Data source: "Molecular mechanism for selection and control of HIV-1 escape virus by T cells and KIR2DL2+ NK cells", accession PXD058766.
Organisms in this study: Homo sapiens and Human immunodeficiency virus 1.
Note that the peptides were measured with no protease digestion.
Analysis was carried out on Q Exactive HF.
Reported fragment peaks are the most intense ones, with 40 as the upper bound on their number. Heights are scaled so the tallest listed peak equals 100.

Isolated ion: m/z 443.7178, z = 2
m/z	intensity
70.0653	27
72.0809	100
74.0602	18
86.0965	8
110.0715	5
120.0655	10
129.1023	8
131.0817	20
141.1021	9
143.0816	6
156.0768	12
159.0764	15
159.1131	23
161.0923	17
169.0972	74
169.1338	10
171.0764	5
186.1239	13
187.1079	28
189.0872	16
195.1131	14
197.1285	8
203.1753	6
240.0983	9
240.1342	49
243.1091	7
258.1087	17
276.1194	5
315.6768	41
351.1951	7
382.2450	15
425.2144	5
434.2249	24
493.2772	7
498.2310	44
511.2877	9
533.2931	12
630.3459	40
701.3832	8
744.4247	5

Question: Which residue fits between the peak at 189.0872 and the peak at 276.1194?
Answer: For a gap of 87.0322, the match is serine (S), with residue mass 87.0320.

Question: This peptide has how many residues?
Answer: Its length is 9 residues.

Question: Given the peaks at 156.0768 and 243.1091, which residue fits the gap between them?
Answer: The separation is 87.0323, consistent with serine (S) at residue mass 87.0320.

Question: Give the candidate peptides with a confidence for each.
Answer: TSSLPSASH
Reliability: very high, 99%

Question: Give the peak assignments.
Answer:
498.2310  y5
70.0653  immonium P
74.0602  a1
258.1087  b3-H2O
161.0923  a2
189.0872  b2
156.0768  y1
86.0965  immonium L/I
243.1091  y2
110.0715  immonium H
171.0764  b2-H2O
276.1194  b3

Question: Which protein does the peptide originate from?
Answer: Protein PRRC2C (PRRC2C, Q9Y520, Homo sapiens), residues 2349 to 2357.

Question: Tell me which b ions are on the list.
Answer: b2 and b3.

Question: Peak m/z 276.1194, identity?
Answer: Ion b3 is the peak at m/z 276.1194: the first 3 residues (TSS), charge 1+.

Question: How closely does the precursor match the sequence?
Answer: The theoretical m/z is 443.7169, which gives an error of +2.1 ppm.